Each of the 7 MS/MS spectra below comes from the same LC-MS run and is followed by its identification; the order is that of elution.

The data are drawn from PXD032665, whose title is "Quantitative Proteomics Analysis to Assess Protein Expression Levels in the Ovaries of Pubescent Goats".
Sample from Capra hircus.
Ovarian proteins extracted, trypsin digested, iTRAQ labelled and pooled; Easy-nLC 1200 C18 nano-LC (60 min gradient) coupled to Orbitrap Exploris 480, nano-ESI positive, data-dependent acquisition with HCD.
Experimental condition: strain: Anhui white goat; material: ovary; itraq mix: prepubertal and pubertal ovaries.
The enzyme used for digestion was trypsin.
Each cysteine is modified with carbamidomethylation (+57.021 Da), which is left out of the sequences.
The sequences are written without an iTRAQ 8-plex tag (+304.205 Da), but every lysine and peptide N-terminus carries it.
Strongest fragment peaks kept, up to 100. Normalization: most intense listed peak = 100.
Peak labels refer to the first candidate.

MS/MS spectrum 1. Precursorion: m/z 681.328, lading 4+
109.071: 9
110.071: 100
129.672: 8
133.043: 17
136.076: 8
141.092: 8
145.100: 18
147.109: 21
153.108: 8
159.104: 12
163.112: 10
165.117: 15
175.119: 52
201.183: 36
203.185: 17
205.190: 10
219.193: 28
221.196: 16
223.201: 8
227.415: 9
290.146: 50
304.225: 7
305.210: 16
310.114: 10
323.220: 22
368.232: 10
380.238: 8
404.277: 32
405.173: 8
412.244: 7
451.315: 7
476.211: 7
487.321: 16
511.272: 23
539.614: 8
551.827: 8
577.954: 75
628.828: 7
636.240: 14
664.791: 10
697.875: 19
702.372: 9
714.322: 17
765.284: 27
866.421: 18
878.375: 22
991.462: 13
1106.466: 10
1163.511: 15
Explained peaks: 175.119 -> y(1) | 290.146 -> y(2) | 405.173 -> y(3) | 476.211 -> y(4) | 636.240 -> y(5) | 765.284 -> y(6) | 878.375 -> y(7) | 991.462 -> y(8) | 1106.466 -> y(9) | 1163.511 -> y(10) | 404.277 -> b(1) | 487.321 -> b(3)++ | 368.232 -> b(4)+++ | 539.614 -> b(8)+++ | 866.421 -> b(9)++ | 577.954 -> b(9)+++ | 310.114 -> y(5)-NH3++ | 110.071 -> imm(H) | 133.043 -> imm(C(cam)) | 305.210 -> cleaved tag
ID: VHKECCHGDLLECADDR, very high
Modified residues: only the fixed ones
Explained intensity: 58%
Bonds covered: 13 of 16
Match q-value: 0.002

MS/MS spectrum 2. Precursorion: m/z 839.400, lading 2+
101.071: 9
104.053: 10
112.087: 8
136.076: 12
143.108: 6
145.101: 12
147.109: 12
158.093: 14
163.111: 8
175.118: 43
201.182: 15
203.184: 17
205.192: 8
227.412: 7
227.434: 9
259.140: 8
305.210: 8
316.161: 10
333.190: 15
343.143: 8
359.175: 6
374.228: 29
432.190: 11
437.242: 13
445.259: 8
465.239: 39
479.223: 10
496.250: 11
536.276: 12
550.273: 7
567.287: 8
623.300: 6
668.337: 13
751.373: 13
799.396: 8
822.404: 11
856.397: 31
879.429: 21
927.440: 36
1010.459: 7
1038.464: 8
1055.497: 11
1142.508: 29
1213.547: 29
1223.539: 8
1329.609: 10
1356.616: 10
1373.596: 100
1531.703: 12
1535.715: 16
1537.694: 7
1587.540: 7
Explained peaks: 175.118 -> y(1) | 333.190 -> y(3) | 496.250 -> y(4) | 567.287 -> y(5) | 668.337 -> y(6) | 856.397 -> y(8) | 927.440 -> y(9) | 1055.497 -> y(10) | 1142.508 -> y(11) | 1213.547 -> y(12) | 465.239 -> b(1) | 536.276 -> b(2) | 751.373 -> b(4) | 822.404 -> b(5) | 879.429 -> b(6) | 1010.459 -> b(7) | 158.093 -> y(1)-NH3 | 259.140 -> y(2)-NH3 | 316.161 -> y(3)-NH3 | 479.223 -> y(4)-NH3 | 550.273 -> y(5)-NH3 | 1038.464 -> y(10)-NH3 | 437.242 -> a(1) | 101.071 -> imm(Q) | 104.053 -> imm(M) | 112.087 -> imm(R-NH3) | 136.076 -> imm(Y) | 305.210 -> cleaved tag
ID: CASQAGMTAYGTR, very high
Modified residues: only the fixed ones
Explained intensity: 57%
Bonds covered: 11 of 12
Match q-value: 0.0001

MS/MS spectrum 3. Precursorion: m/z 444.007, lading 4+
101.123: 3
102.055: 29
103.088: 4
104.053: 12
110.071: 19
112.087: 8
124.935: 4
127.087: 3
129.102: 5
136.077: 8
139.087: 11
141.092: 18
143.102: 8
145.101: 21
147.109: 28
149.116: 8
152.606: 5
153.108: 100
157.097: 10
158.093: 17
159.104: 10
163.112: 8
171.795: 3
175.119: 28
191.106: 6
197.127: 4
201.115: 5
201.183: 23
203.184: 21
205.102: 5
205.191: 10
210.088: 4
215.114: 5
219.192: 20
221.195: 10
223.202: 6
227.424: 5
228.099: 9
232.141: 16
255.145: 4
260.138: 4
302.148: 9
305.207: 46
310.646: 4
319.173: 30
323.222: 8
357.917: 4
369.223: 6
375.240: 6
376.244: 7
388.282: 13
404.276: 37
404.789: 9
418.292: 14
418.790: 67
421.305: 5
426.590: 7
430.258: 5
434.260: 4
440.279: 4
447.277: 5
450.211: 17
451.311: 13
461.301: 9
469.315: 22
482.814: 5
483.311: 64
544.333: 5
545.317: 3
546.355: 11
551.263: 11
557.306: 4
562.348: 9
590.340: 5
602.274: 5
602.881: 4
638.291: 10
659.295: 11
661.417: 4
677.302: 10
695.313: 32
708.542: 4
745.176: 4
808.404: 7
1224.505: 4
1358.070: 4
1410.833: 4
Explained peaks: 175.119 -> y(1) | 232.141 -> y(2) | 319.173 -> y(3) | 450.211 -> y(4) | 551.263 -> y(5) | 638.291 -> y(6) | 695.313 -> y(7) | 808.404 -> y(8) | 404.276 -> b(1) | 418.790 -> b(2)++ | 483.311 -> b(3)++ | 158.093 -> y(1)-NH3 | 215.114 -> y(2)-NH3 | 302.148 -> y(3)-NH3 | 310.646 -> y(6)-H2O++ | 677.302 -> y(7)-H2O | 602.881 -> b(6)-H2O++ | 102.055 -> imm(E) | 104.053 -> imm(M) | 112.087 -> imm(R-NH3)
ID: VKEIGSTMSGR, very high
Modified residues: only the fixed ones
Explained intensity: 38%
Bonds covered: 10 of 10
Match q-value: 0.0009

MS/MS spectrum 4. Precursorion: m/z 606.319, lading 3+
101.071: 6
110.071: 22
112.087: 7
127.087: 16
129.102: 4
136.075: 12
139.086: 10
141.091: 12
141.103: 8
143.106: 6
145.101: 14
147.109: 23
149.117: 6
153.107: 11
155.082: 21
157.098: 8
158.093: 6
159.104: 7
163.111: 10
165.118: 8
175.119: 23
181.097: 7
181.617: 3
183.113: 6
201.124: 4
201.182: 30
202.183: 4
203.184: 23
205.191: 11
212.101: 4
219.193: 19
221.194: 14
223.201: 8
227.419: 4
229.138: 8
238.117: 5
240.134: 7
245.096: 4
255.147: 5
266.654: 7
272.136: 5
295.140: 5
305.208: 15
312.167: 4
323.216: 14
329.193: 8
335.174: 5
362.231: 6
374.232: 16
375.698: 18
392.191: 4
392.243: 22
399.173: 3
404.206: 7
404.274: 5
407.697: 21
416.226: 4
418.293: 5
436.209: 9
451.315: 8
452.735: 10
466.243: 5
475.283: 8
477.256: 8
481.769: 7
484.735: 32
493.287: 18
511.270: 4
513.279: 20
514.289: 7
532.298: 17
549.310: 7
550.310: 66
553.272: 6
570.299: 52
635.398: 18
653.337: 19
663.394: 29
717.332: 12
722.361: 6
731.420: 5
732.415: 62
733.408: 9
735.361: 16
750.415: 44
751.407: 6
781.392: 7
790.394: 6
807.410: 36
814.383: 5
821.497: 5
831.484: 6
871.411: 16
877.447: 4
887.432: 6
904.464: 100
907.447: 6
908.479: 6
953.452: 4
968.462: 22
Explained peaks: 175.119 -> y(1) | 329.193 -> y(3) | 416.226 -> y(4) | 513.279 -> y(5) | 570.299 -> y(6) | 717.332 -> y(7) | 814.383 -> y(8) | 407.697 -> y(8)++ | 871.411 -> y(9) | 436.209 -> y(9)++ | 968.462 -> y(10) | 484.735 -> y(10)++ | 392.243 -> b(1) | 493.287 -> b(2) | 550.310 -> b(3) | 663.394 -> b(4) | 158.093 -> y(1)-NH3 | 255.147 -> y(2)-NH3 | 312.167 -> y(3)-NH3 | 553.272 -> y(6)-NH3 | 653.337 -> y(7)-CH4SO | 375.698 -> y(8)-CH4SO++ | 807.410 -> y(9)-CH4SO | 404.206 -> y(9)-CH4SO++ | 904.464 -> y(10)-CH4SO | 452.735 -> y(10)-CH4SO++ | 475.283 -> b(2)-H2O | 532.298 -> b(3)-H2O | 732.415 -> b(5)-H2O | 831.484 -> b(6)-H2O | 635.398 -> a(4) | 112.087 -> imm(R-NH3)
ID: STGISVPGPM(+15.99)GPSGPR, very high
Modified residues: oxidation on M10
Explained intensity: 52%
Bonds covered: 13 of 15
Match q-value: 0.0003

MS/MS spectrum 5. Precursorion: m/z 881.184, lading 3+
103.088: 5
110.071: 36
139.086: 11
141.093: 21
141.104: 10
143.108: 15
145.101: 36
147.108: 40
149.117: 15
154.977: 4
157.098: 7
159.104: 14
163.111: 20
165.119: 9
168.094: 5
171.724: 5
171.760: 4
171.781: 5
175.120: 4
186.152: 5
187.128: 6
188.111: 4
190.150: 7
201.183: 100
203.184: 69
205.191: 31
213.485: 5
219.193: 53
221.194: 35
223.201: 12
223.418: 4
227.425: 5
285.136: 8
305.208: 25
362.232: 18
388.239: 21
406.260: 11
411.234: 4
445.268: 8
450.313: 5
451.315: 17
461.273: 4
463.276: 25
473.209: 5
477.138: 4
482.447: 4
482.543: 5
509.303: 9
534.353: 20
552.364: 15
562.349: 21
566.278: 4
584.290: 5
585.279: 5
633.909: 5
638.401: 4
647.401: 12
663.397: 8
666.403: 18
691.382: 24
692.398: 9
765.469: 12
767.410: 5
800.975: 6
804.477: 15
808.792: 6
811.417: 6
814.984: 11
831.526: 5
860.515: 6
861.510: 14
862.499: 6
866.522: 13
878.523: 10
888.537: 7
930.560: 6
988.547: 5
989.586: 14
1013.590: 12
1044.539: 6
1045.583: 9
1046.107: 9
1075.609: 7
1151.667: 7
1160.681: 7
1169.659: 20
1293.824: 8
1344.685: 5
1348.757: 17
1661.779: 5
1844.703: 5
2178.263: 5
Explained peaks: 451.315 -> y(1) | 552.364 -> y(2) | 666.403 -> y(3) | 765.469 -> y(4) | 866.522 -> y(5) | 1013.590 -> y(6) | 1348.757 -> y(9) | 406.260 -> b(1) | 463.276 -> b(2) | 562.349 -> b(3) | 691.382 -> b(4) | 804.477 -> b(5) | 861.510 -> b(6) | 1293.824 -> b(7) | 647.401 -> b(7)++ | 814.984 -> b(10)++ | 1045.583 -> b(14)++ | 445.268 -> b(2)-H2O | 638.401 -> b(7)-H2O++ | 534.353 -> a(3) | 663.397 -> a(4) | 110.071 -> imm(H)
ID: TGVELGKPTHFTVNTK, very high
Modified residues: only the fixed ones
Explained intensity: 28%
Bonds covered: 13 of 15
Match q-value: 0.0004

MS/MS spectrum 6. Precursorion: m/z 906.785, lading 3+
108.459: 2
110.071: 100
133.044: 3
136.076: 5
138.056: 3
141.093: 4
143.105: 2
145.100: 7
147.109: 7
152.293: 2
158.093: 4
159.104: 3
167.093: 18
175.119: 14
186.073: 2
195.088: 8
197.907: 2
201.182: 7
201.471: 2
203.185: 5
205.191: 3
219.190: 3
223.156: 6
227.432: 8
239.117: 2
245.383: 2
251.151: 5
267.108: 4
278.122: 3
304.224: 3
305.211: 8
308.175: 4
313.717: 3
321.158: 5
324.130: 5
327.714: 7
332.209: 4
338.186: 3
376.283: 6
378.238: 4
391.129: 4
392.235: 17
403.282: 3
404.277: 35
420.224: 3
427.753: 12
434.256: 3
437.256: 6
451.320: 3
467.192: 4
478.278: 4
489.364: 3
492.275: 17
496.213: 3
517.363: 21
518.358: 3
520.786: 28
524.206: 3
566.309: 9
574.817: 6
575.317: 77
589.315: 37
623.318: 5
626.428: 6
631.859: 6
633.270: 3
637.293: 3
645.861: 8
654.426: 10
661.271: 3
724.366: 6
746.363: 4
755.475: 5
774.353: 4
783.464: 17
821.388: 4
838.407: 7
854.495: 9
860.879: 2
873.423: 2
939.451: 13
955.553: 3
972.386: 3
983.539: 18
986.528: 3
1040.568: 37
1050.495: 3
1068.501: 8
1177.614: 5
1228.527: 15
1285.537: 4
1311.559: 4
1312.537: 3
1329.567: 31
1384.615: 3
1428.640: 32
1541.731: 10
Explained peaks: 175.119 -> y(1) | 338.186 -> y(2) | 437.256 -> y(3) | 623.318 -> y(5) | 724.366 -> y(6) | 838.407 -> y(7) | 939.451 -> y(8) | 1068.501 -> y(9) | 1228.527 -> y(10) | 1329.567 -> y(11) | 1428.640 -> y(12) | 1541.731 -> y(13) | 404.277 -> b(1) | 517.363 -> b(2) | 654.426 -> b(3) | 327.714 -> b(3)++ | 783.464 -> b(4) | 392.235 -> b(4)++ | 854.495 -> b(5) | 427.753 -> b(5)++ | 983.539 -> b(6) | 492.275 -> b(6)++ | 1040.568 -> b(7) | 520.786 -> b(7)++ | 1177.614 -> b(8) | 589.315 -> b(8)++ | 645.861 -> b(9)++ | 158.093 -> y(1)-NH3 | 321.158 -> y(2)-NH3 | 420.224 -> y(3)-NH3 | 821.388 -> y(7)-NH3 | 1050.495 -> y(9)-H2O | 1311.559 -> y(11)-H2O | 1312.537 -> y(11)-NH3 | 376.283 -> a(1) | 489.364 -> a(2) | 626.428 -> a(3) | 755.475 -> a(4) | 955.553 -> a(6) | 167.093 -> internal GH-CO | 195.088 -> internal GH | 223.156 -> internal LH-CO | 251.151 -> internal LH | 267.108 -> internal HE | 324.130 -> internal EGH | 391.129 -> internal TCE | 110.071 -> imm(H) | 133.044 -> imm(C(cam)) | 136.076 -> imm(Y) | 305.211 -> cleaved tag
ID: VLHEAEGHIVTCETNTGEVYR, very high
Modified residues: only the fixed ones
Explained intensity: 72%
Bonds covered: 19 of 20
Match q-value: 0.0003

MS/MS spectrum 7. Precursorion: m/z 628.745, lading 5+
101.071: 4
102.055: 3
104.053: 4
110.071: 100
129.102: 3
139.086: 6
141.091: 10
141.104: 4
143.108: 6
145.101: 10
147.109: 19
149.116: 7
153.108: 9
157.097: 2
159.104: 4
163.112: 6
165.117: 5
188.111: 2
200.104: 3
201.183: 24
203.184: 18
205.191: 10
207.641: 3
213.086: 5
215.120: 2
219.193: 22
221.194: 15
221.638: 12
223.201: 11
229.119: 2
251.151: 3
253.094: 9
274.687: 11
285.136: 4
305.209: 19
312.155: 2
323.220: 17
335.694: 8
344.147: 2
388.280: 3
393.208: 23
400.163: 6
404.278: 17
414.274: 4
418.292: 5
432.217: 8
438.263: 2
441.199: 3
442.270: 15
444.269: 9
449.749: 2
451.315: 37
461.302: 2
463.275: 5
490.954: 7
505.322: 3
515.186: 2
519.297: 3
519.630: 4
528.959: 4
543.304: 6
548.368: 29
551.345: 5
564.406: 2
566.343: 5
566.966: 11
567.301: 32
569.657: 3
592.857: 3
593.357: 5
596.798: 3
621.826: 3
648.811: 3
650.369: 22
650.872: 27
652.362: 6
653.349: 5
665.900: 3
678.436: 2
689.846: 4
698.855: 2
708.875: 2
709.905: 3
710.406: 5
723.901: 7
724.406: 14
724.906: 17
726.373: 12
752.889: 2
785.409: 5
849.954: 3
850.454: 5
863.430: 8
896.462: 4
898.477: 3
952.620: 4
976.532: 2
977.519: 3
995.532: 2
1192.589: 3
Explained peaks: 451.315 -> y(1) | 566.343 -> y(2) | 726.373 -> y(3) | 863.430 -> y(4) | 432.217 -> y(4)++ | 1192.589 -> y(7) | 596.798 -> y(7)++ | 752.889 -> y(10)++ | 442.270 -> b(1) | 221.638 -> b(1)++ | 335.694 -> b(3)++ | 785.409 -> b(4) | 393.208 -> b(4)++ | 449.749 -> b(5)++ | 665.900 -> b(6)++ | 444.269 -> b(6)+++ | 463.275 -> b(7)+++ | 569.657 -> b(10)+++ | 652.362 -> b(3)-H2O | 414.274 -> a(1) | 344.147 -> internal LDD | 101.071 -> imm(Q) | 102.055 -> imm(E) | 110.071 -> imm(H) | 305.209 -> cleaved tag
ID: HLDDLKGTFAQLSELHCDK, very high
Modified residues: only the fixed ones
Explained intensity: 35%
Bonds covered: 13 of 18
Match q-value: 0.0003